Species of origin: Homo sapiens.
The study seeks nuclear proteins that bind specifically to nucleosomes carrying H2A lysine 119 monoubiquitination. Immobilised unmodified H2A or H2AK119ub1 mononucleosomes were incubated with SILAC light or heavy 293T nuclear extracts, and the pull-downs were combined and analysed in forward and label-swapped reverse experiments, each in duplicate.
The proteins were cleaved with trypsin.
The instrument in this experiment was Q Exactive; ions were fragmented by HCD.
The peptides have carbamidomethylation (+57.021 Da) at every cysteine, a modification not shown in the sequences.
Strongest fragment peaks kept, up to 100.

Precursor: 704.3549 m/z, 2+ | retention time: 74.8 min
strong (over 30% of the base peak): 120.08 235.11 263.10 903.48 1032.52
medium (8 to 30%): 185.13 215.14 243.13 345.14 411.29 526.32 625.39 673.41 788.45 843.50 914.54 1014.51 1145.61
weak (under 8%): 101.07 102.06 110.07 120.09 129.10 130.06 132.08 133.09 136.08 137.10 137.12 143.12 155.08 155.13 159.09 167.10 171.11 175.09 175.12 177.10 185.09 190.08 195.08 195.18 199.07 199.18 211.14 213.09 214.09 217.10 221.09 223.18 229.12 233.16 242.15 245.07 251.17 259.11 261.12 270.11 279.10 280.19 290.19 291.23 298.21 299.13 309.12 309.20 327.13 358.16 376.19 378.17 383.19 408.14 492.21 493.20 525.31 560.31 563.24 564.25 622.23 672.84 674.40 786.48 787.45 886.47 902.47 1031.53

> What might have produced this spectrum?
  DFIEDYVDILR[Label:13C(6)15N(4)] (prob. 0.99)

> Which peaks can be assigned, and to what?
185.13 is y1, 298.21 is y2, 411.29 is y3, 526.32 is y4, 625.39 is y5, 788.45 is y6, 903.48 is y7, 1032.52 is y8, 1145.61 is y9, 263.10 is b2, 376.19 is b3, 1014.51 is y8-H2O, 235.11 is a2, 215.14 is int. IE-CO, 229.12 is int. DI, 243.13 is int. IE, 245.07 is int. ED, 279.10 is int. DY, 358.16 is int. IED, 378.17 is int. DYV, 408.14 is int. EDY, 102.06 is immonium E, 120.08 is immonium F, 136.08 is immonium Y

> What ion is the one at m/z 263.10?
The ion b2 accounts for m/z 263.10: the first 2 residues (DF), charge 1+.

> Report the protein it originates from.
Bromodomain adjacent to zinc finger domain protein 1A (BAZ1A, Q9NRL2), residues 632 to 642.